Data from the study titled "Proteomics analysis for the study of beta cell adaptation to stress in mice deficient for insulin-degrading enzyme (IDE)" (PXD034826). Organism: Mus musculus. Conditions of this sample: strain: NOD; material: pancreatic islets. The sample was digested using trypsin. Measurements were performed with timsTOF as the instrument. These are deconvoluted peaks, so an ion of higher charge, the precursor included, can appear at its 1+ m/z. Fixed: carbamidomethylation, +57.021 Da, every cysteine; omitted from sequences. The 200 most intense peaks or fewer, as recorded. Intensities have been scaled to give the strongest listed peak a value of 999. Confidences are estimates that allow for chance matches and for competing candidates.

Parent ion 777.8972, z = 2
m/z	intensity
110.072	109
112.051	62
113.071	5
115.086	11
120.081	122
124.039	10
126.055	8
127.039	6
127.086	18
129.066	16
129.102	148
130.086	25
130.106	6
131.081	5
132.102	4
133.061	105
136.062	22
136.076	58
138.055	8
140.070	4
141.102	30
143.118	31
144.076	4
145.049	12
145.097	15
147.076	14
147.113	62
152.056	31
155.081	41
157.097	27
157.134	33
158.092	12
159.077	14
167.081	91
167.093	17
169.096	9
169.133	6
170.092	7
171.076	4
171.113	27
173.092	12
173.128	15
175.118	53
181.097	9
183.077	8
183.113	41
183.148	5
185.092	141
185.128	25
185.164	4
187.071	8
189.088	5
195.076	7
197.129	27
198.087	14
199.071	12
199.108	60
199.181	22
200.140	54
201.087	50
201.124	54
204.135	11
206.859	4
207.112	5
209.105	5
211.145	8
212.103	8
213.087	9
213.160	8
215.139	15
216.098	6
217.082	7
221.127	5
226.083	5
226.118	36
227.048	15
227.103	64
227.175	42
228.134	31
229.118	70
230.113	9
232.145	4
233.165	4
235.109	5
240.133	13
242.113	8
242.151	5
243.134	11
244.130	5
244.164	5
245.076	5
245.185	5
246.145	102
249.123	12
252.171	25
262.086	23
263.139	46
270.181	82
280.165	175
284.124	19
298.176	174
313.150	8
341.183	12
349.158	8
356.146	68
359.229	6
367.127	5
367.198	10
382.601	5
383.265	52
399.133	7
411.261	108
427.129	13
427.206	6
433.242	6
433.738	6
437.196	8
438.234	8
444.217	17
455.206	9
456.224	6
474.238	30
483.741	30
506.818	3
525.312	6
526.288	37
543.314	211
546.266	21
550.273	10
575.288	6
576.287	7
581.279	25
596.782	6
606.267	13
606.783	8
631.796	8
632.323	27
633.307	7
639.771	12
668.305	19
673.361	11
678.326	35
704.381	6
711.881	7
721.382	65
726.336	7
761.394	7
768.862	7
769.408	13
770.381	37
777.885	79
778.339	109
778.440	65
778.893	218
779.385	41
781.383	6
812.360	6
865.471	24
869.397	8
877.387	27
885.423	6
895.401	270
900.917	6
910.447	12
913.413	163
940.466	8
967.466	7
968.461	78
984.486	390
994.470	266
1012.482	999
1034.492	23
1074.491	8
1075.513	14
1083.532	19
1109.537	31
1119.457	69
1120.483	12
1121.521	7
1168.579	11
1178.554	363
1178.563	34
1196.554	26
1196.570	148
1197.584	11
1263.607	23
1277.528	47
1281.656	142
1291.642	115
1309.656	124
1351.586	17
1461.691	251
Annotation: y1 at 133.061; y2 at 246.145; y3 at 359.229; y5 at 543.314; b4 at 444.217; b5 at 581.279; b6 at 668.305; b8 at 812.360; b9 at 913.413; b10 at 1012.482; b11 at 1109.537; b12 at 1196.570; b13 at 1309.656; y2-H2O at 228.134; y2-NH3 at 229.118; y5-NH3 at 526.288; b9-H2O at 895.401; b10-H2O at 994.470; b11-H2O²⁺ at 546.266; b12-H2O at 1178.554; b13-H2O at 1291.642; a9 at 885.423; a10 at 984.486; a12 at 1168.579; a13 at 1281.656; int GT-CO at 131.081; int PS-CO at 157.097; int GT at 159.077; int PS-H2O at 167.081; int VP-CO at 169.133; int ST-H2O at 171.076; int TV-CO at 173.128; int TV-H2O at 183.113; int PS at 185.092; int ST at 189.088; int VP at 197.129; int IL-CO at 199.181; int TV at 201.124; int IL at 227.175; int TVP-H2O at 280.165; int TVP at 298.176; int PSIL at 411.261; imm H at 110.072
Interpretation: RGTEHSGSTVPSILN
Match confidence: 99%
PTMs: none; Formula: C64H107N21O24; Mass error: +0.0 ppm; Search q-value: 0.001; Source protein: V-type proton ATPase 116 kDa subunit a 1 (Atp6v0a1, Q9Z1G4); Location: 346-360; Precursor neutral mass: 1553.780 Da; Termini: one end was not made by the enzyme; Stretches of unproven order: R1-E4, G7-S8